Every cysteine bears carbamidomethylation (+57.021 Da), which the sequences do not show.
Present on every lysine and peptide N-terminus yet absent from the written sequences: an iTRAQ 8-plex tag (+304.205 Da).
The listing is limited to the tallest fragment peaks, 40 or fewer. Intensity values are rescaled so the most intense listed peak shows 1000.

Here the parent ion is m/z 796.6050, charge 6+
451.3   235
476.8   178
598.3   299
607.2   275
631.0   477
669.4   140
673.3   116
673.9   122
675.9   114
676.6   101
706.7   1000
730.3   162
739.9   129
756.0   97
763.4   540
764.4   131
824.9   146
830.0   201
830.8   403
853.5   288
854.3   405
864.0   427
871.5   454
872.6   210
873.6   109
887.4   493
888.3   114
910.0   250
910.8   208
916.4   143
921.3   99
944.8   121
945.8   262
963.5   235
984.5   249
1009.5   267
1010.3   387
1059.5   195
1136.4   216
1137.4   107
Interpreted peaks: y1 (451.3), y2 (598.3), y3 (669.4), y5 (871.5), y6 (984.5), b3²⁺ (476.8), b7²⁺ (675.9), b11²⁺ (910.0), b12²⁺ (945.8), b13²⁺ (1009.5), b10²⁺ or y5-H2O (853.5), y5 iso1 (872.6)
Match: QSKPVTTPEEIAQVATISANGDKDIGNIISDAM[Oxidation]K
Confidence: strong
Modified residues: oxidation on M33
Chemical formula: C178[13C]28H349N53[15N]4O68S
Bonds covered: 10 of 33
Observed mass: 4773.586 Da
Order not shown by the fragments: Q1-K3, P4-T7, P8-I11, V14-I28, S30-D31

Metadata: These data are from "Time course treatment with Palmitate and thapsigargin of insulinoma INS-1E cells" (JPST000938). The material is from Rattus rattus. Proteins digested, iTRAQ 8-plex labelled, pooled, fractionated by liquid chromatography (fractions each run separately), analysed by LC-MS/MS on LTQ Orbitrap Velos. Experimental condition: material: INS-1E insulinoma cells; strain: INS-1E. Digestion enzyme: trypsin. Mass spectrometer LTQ Orbitrap Velos, fragmentation CID. Fragment masses are of low resolution, good to about 0.5 m/z.